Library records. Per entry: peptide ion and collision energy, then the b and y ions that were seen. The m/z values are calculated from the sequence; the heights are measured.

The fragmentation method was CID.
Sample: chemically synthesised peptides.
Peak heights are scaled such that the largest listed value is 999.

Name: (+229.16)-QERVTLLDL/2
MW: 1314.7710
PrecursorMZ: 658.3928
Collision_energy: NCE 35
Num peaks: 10
358.229 10 b1
422.248 20 b5(2+)
478.790 60 b6(2+)
487.271 30 b2
535.332 100 b7(2+)
592.845 999 b8(2+)
829.514 20 y7
956.573 20 b6
958.557 10 y8
1069.657 20 b7

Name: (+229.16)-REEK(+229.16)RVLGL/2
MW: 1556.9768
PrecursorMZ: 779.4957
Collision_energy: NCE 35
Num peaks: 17
386.271 240 b1
457.821 20 y6(2+)
501.311 20 b4(2+)
515.314 260 b2
522.342 20 y7(2+)
557.377 60 y5
579.361 310 b5(2+)
586.864 60 y8(2+)
628.896 160 b6(2+)
644.357 789 b3
685.438 180 b7(2+)
713.948 569 b8(2+)
914.635 999 y6
1001.614 60 b4
1043.677 210 y7
1172.720 210 y8
1369.868 20 b7

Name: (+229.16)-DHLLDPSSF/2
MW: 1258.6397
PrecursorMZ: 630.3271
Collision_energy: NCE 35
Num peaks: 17
253.118 40 y2
340.150 20 y3
345.197 20 b1
354.716 10 b4(2+)
412.229 200 b5(2+)
437.203 470 y4
460.756 80 b6(2+)
482.256 50 b2
504.272 140 b7(2+)
547.788 200 b8(2+)
552.230 160 y5
595.340 100 b3
665.314 20 y6
708.424 350 b4
778.398 10 y7
823.451 999 b5
1007.536 20 b7